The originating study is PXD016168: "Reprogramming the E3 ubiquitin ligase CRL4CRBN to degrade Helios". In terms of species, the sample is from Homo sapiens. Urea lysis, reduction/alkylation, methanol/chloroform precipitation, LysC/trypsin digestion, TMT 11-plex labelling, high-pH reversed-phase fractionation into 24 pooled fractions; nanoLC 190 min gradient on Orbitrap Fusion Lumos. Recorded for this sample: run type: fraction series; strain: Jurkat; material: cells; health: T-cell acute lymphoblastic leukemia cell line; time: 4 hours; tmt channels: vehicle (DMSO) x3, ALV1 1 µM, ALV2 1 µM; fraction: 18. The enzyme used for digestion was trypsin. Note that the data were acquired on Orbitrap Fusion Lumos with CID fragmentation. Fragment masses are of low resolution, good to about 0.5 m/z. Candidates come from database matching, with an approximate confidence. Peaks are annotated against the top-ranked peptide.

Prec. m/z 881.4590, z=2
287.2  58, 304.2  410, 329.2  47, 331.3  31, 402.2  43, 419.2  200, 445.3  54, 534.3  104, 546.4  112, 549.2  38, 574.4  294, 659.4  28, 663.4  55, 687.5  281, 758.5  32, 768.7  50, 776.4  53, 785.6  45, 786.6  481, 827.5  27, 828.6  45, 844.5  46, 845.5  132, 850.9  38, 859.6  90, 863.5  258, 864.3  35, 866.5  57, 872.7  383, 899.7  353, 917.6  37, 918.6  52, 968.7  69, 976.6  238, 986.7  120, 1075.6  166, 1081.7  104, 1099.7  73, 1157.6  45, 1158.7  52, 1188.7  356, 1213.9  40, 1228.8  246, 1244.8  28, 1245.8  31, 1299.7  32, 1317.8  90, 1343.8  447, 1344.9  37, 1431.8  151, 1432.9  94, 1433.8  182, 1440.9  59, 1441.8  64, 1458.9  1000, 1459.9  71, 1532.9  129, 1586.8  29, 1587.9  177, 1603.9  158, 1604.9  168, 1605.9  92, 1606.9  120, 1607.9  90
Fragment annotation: y2-NH3 (287.2), y2 (304.2), b1 (331.3), y3-NH3 (402.2), y3 (419.2), b2 (445.3), y4 (534.3), a3 (546.4), b3 (574.4), y5 (663.4), b4 (687.5), y6 (776.4), b5 (786.6), y7-H2O (845.5), y7 (863.5), y7 13C (864.3), precursor-H2O 2+ (872.7), b6 (899.7), b7-H2O (968.7), y8 (976.6), b7 (986.7), y9 (1075.6), b8-H2O (1081.7), b8 (1099.7), y10 (1188.7), b9 (1228.8), y11-H2O (1299.7), y11 (1317.8), b10 (1343.8), b10 13C (1344.9), y12 (1431.8), y12 13C (1432.9), b11-H2O (1440.9), b11-NH3 (1441.8), b11 (1458.9), b11 13C (1459.9), b12 (1587.9)
Match: (tmt)-TNELVLSLEDDER 0.99
Modifications: a TMT 6/10/11-plex tag on the N-terminus
Chemical formula: C71[13C]4H125N18[15N]O29
Calculated monoisotopic mass: 1760.8995 Da
Mass error: +2.2 ppm
Share of listed intensity explained: 79%
Cleavages seen: 12 of 12
Protein: UPF0538 protein C2orf76 (C2orf76, Q3KRA6)
Protein positions: 75-87
Order taken from the database: none